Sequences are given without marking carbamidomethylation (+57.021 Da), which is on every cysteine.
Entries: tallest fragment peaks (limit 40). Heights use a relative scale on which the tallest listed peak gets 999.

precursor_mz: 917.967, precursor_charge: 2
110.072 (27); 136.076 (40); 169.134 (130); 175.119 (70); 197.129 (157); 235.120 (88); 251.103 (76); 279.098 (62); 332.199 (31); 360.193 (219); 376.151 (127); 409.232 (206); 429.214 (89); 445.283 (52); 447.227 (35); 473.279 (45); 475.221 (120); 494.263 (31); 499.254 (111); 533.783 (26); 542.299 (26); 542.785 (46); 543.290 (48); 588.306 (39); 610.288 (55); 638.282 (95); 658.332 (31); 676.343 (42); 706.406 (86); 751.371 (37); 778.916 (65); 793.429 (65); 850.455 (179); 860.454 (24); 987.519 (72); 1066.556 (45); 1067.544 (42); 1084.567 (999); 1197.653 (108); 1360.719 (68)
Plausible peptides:
1) DYPVYLPHGSPTVPHR, probability 99%
Formula: C85H123N23O23; Calculated monoisotopic mass: 1833.9162 Da; Share of listed intensity explained: 89%; Taxon: Homo sapiens; Measured neutral mass: 1833.919 Da; Order not fixed by the main ion series: P11-V13, P14-H15
Labelled peaks:
110.072 immonium H
136.076 immonium Y
169.134 PV-28 internal
175.119 y1
197.129 PV internal
235.120 PH internal
251.103 a2
279.098 b2
360.193 YPV internal
376.151 b3
409.232 y3
447.227 a4
473.279 PVYL internal
475.221 b4
494.263 y9^2
533.783 y10-18^2
542.785 y10^2
543.290 y10^2 M+1
610.288 a5
638.282 b5
706.406 y6
751.371 b6
778.916 y14^2
793.429 y7
850.455 y8
860.454 y15^2
987.519 y9
1066.556 y10-18
1067.544 y10-17
1084.567 y10
1197.653 y11
1360.719 y12

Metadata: Species: Homo sapiens. Protease: trypsin. Fragmentation was carried out by HCD.